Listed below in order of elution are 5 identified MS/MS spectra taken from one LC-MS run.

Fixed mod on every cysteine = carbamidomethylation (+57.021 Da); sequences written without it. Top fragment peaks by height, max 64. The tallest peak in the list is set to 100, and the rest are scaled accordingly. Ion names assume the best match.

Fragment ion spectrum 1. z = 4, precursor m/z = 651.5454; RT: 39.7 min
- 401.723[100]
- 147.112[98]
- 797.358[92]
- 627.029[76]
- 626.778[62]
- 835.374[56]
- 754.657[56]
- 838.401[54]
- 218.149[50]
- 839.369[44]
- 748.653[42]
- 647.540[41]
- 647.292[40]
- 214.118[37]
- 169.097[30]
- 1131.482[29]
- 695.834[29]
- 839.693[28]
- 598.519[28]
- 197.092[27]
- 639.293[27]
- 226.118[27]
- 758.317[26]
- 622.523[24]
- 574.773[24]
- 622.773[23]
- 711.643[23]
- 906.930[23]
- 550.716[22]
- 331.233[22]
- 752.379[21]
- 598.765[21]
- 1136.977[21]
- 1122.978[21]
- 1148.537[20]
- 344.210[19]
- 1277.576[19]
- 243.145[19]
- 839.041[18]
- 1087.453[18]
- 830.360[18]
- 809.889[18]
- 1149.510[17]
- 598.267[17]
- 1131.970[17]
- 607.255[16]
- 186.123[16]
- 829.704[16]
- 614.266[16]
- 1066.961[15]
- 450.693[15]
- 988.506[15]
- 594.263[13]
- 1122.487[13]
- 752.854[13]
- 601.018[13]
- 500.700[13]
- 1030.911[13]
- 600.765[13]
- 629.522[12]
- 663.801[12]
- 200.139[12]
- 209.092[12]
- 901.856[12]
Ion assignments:
mz,ion
147.112,y1
218.149,y2
331.233,y3
344.210,y6++
401.723,y7++
988.506,y9
1148.537,y10
574.773,y10++
1277.576,y11
639.293,y11++
695.834,y12++
752.379,y13++
809.889,y14++
838.401,y15++
906.930,y16++
1066.961,y18++
711.643,y18+++
1131.482,y19++
754.657,y19+++
797.358,y20+++
598.267,y20++++
835.374,y21+++
626.778,y21++++
214.118,b2
550.716,b9++
607.255,b10++
663.801,b11++
1136.977,b19++
758.317,b19+++
200.139,y2-H2O
1122.487,y19-H2O++
1122.978,y19-NH3++
197.092,b2-NH3
186.123,a2
647.292,prec-NH3++++
243.145,internal NK
598.519,y20++++ isotope
598.765,y20++++ 2nd isotope
627.029,y21++++ isotope
647.540,prec-NH3++++ isotope
Assignment: VNKECCHGDLLECADDRAELAK
Estimated confidence: 99%
Precursor neutral mass: 2602.152 Da

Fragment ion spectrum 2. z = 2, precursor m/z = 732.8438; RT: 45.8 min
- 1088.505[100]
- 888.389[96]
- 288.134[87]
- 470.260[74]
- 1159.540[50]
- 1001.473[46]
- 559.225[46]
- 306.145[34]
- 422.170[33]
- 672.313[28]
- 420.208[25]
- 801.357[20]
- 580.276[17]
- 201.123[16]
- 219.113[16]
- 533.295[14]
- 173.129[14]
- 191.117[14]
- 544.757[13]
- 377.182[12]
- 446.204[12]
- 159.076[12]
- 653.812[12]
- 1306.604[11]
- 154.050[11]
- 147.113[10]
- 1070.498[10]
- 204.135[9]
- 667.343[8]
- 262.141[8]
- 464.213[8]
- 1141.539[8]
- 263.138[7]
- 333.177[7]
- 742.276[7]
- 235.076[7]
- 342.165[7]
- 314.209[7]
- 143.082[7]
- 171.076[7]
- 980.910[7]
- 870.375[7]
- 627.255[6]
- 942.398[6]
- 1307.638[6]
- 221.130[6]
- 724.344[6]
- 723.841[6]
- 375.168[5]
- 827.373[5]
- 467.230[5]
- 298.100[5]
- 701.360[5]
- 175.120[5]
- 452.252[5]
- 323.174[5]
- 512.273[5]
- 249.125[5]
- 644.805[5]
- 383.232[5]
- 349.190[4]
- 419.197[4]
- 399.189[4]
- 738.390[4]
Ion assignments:
mz,ion
147.113,y1
262.141,y2
422.170,y3
559.225,y4
672.313,y5
801.357,y6
888.389,y7
1001.473,y8
1088.505,y9
544.757,y9++
1159.540,y10
580.276,y10++
1306.604,y11
653.812,y11++
159.076,b2
306.145,b3
377.182,b4
464.213,b5
870.375,y7-H2O
1070.498,y9-H2O
1141.539,y10-H2O
644.805,y11-H2O++
288.134,b3-H2O
446.204,b5-H2O
349.190,a4
723.841,prec-H2O++
173.129,internal SL-CO
191.117,internal FA-CO
201.123,internal SL
219.113,internal FA
221.130,internal TF-CO
249.125,internal TF
298.100,internal HC
724.344,prec-H2O++ isotope
Assignment: GTFASLSELHCDK
Estimated confidence: 99%
Precursor neutral mass: 1463.673 Da

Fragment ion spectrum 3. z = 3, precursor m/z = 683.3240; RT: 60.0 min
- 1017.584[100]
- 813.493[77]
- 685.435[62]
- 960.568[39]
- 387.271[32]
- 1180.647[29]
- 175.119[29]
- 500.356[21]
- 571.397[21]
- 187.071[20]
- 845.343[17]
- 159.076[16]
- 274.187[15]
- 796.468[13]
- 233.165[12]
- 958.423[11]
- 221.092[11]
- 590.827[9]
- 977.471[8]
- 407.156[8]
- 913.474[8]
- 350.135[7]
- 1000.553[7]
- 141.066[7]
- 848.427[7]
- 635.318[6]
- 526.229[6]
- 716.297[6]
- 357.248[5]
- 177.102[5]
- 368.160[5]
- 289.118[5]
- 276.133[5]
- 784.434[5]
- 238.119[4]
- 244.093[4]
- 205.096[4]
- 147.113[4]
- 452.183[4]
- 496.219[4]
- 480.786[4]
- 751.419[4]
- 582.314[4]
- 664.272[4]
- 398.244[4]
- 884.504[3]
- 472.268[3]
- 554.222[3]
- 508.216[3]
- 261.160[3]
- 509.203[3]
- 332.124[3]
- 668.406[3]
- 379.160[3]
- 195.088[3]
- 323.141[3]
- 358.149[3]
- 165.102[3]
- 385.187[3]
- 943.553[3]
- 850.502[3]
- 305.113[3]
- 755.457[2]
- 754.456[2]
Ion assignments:
mz,ion
175.119,y1
274.187,y2
635.318,y5
848.427,y7
977.471,y8
195.088,b2
358.149,b3
716.297,b7
845.343,b8
958.423,b9
784.434,y7-CH4SO
913.474,y8-CH4SO
Assignment: GHYTEGAELIENVM[Oxidation]DVVR
Estimated confidence: 90%
Precursor neutral mass: 2046.950 Da

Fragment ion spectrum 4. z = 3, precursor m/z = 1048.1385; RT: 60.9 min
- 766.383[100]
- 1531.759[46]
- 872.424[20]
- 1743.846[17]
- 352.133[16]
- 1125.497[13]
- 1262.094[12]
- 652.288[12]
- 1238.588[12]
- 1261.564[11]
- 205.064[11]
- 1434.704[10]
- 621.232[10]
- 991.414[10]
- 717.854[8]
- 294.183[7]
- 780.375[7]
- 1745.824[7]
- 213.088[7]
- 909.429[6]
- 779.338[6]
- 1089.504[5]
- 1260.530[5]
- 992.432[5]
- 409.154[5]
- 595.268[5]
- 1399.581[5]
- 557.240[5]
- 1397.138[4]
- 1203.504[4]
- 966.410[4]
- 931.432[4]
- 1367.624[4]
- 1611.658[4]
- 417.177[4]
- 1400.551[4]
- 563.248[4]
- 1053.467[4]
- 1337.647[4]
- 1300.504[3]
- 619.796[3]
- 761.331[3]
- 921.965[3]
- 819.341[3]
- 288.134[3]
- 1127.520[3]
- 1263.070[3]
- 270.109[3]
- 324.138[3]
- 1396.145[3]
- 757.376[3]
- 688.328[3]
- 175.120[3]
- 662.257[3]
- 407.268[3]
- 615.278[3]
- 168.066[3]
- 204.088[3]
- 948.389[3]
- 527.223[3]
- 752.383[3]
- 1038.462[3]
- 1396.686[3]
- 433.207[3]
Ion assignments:
mz,ion
175.120,y1
595.268,y4
652.288,y5
780.375,y6
909.429,y7
1038.462,y8
1125.497,y9
563.248,y9++
1238.588,y10
619.796,y10++
1337.647,y11
1434.704,y12
717.854,y12++
1531.759,y13
766.383,y13++
1743.846,y15
872.424,y15++
921.965,y16++
1261.564,y22++
1367.624,y24++
1396.145,y25++
205.064,b2
352.133,b3
409.154,b4
621.232,b6
819.341,b8
966.410,b9
1300.504,b12
1399.581,b13
1611.658,b15
757.376,y13-H2O++
288.134,b3-CH4SO
557.240,b6-CH4SO
948.389,b9-H2O
324.138,a3
213.088,internal PD
270.109,internal GPD
294.183,internal PPV
407.268,internal PPVI
417.177,internal FGPD
433.207,internal PTFS
Assignment: M[Oxidation]GFGPDPTFSSCVPDPPVISEEKGPCYR
Estimated confidence: 99%
Precursor neutral mass: 3141.394 Da

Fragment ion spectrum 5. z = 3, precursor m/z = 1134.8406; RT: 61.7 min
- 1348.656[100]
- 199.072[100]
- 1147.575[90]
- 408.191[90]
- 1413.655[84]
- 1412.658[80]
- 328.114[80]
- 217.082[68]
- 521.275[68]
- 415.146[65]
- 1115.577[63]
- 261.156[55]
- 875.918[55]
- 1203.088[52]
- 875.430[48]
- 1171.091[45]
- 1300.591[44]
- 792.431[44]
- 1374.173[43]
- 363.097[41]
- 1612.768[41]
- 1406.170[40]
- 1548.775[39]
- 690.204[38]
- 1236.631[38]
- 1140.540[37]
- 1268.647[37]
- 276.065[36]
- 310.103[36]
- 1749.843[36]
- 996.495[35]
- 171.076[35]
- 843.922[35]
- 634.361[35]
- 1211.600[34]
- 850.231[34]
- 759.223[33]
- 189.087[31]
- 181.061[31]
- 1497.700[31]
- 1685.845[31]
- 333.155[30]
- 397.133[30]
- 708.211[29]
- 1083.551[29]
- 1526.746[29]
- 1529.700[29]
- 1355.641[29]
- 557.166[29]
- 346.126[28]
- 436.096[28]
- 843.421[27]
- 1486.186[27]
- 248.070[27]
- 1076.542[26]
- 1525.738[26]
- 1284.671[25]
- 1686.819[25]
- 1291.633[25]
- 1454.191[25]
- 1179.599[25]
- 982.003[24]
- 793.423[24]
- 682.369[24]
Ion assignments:
mz,ion
261.156,y2
408.191,y3
521.275,y4
634.361,y5
792.431,y7
996.495,y9
1140.540,y11
1355.641,y14
1412.658,y15
1525.738,y16
1612.768,y17
1749.843,y18
875.430,y18++
1147.575,y23++
1211.600,y24++
217.082,b2
346.126,b3
708.211,b6
1076.542,y11-CH4SO
1291.633,y14-CH4SO
1348.656,y15-CH4SO
1548.775,y17-CH4SO
843.421,y18-CH4SO++
1115.577,y23-CH4SO++
1179.599,y24-CH4SO++
1203.088,y24-NH3++
199.072,b2-H2O
328.114,b3-H2O
415.146,b4-H2O
690.204,b6-H2O
850.231,b7-H2O
189.087,a2
248.070,internal SC
276.065,internal CD
333.155,internal QGF
363.097,internal SCD
436.096,internal CDC
843.922,y18-CH4SO++ isotope
1413.655,y15 isotope
1526.746,y16 isotope
Assignment: ESESCDCLQGFQIVHSLGGGTGSGM[Oxidation]GTLLM[Oxidation]NK
Estimated confidence: 99%
Precursor neutral mass: 3401.500 Da

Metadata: The analysed material came from Mus musculus. Washed mouse platelets stimulated with thrombin (0.5 U/ml, 5 min); releasate and pellet lysed in SDC, reduced, alkylated, trypsin-digested, StageTip cleanup; nanoLC C18 50 cm, 70 min gradient, Orbitrap DDA top-20 HCD. Sample details: genotype: wild type; material: platelet releasate; treatment: thrombin 0.5 U/ml; time: 5 min; sex: male. The digesting enzyme was trypsin. Fragment spectra were generated by HCD and measured on Q Exactive HF.